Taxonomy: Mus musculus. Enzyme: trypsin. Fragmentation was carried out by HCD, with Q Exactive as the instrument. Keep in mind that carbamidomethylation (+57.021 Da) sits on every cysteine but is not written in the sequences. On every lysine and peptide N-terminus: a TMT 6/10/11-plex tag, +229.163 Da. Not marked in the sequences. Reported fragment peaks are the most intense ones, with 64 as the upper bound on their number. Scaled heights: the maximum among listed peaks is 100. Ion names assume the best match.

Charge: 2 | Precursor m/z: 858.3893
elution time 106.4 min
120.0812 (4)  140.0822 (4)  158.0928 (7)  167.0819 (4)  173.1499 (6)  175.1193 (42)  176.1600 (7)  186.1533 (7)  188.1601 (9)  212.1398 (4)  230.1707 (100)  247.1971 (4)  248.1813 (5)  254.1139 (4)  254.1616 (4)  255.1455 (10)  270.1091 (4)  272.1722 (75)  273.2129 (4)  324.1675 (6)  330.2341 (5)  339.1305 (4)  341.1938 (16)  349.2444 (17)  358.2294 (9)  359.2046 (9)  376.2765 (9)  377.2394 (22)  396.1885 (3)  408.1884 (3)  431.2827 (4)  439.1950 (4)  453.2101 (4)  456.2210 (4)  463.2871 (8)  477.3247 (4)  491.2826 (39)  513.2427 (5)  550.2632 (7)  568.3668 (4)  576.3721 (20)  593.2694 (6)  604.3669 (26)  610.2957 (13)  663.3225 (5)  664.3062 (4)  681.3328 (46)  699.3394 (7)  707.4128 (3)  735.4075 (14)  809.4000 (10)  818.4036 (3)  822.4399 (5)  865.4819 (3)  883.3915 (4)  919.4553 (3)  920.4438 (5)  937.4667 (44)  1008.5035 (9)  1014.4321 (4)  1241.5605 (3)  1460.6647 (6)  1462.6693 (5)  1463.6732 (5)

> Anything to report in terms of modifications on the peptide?
Yes, the following: phosphorylation on S11.

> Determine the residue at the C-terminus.
Arginine, R.

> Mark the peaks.
175.1193: y1+ +R
272.1722: y2+ +P
377.2394: b1+ +F
491.2826: b2+ +N
604.3669: b3+ +L
735.4075: b4+ +M
822.4399: b5+ +S
937.4667: b6+ +D
1008.5035: b7+ +A
158.0928: y1-NH3+
254.1616: y2-H2O+
255.1455: y2-NH3+
341.1938: y3-H3PO4+
456.2210: y4-H3PO4+
513.2427: y5-H3PO4+
610.2957: y6-H3PO4+
681.3328: y7-H3PO4+
883.3915: y9-H3PO4+
1014.4321: y10-H3PO4+
1241.5605: y12-H3PO4+
919.4553: b6-H2O+
920.4438: b6-NH3+
349.2444: a1+
463.2871: a2+
576.3721: a3+
707.4128: a4+
809.4000: parent-H3PO4++
270.1091: internal-PGD
120.0812: immonium F
230.1707: cleaved tag

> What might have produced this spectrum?
FNLMSDAPGDS[+79.9663]PR (prob. 0.99)

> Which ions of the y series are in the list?
y1 and y2.